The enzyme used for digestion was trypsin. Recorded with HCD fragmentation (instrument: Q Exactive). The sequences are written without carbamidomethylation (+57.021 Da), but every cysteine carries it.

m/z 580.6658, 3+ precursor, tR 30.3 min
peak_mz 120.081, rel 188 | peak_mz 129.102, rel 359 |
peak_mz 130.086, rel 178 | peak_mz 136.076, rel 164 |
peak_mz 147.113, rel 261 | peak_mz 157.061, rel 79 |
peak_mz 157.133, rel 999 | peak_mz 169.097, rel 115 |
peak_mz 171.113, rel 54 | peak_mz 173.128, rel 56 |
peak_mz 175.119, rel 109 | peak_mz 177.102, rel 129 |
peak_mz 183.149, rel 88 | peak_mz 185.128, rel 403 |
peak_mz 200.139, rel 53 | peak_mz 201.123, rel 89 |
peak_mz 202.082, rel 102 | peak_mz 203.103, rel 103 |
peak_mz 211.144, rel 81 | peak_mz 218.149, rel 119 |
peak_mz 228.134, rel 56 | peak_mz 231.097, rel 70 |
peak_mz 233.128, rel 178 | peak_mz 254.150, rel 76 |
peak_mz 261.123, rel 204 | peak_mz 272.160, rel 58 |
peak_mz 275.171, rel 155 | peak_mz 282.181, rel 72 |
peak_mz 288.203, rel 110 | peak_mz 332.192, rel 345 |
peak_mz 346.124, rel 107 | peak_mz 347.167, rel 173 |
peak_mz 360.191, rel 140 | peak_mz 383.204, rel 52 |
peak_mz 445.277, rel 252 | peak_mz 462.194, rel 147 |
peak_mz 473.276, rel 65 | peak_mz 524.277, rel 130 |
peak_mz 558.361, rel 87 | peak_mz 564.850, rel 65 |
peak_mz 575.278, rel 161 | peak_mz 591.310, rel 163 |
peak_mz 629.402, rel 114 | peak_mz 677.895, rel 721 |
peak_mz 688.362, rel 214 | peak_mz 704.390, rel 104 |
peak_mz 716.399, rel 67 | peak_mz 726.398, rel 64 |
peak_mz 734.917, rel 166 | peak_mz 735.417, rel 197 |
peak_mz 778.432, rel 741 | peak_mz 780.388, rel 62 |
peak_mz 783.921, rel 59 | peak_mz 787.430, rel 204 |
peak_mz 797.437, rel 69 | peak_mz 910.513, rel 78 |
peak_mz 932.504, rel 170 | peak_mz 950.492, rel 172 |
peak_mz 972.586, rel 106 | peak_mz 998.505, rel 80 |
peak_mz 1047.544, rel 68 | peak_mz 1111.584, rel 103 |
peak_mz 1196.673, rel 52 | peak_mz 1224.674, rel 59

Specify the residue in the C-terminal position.
Lysine (K)

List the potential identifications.
ALSNPERPFVAILGGAK - confident, 99%

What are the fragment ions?
147.113 (y1 +K), 218.149 (y2 +A), 275.171 (y3 +G), 332.192 (y4 +G), 445.277 (y5 +L), 558.361 (y6 +I), 629.402 (y7 +A), 972.586 (y10 +PFV), 564.850 (y11++ +R), 677.895 (y13++ +PE), 734.917 (y14++ +N), 778.432 (y15++ +S), 185.128 (b2 +AL), 272.160 (b3 +S), 1111.584 (b10), 797.437 (b16++), 129.102 (y1-H2O), 130.086 (y1-NH3), 200.139 (y2-H2O), 201.123 (y2-NH3), 726.398 (y14-NH3++), 254.150 (b3-H2O), 157.133 (a2), 171.113 (VA internal), 202.082 (SN internal), 228.134 (LGG internal), 383.204 (PER internal), 120.081 (immonium F), 735.417 (y14++ M+1)

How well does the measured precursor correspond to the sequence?
Using the theoretical m/z of 580.6649, one obtains an error of +1.5 ppm.

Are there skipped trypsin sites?
Zero missed sites.

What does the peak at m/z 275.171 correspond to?
The peak at m/z 275.171 is y3: the last 3 residues (GAK), charge 1+.

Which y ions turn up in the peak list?
y1, y2, y3, y4, y5, y6, y7, y10, y11, y13, y14 and y15.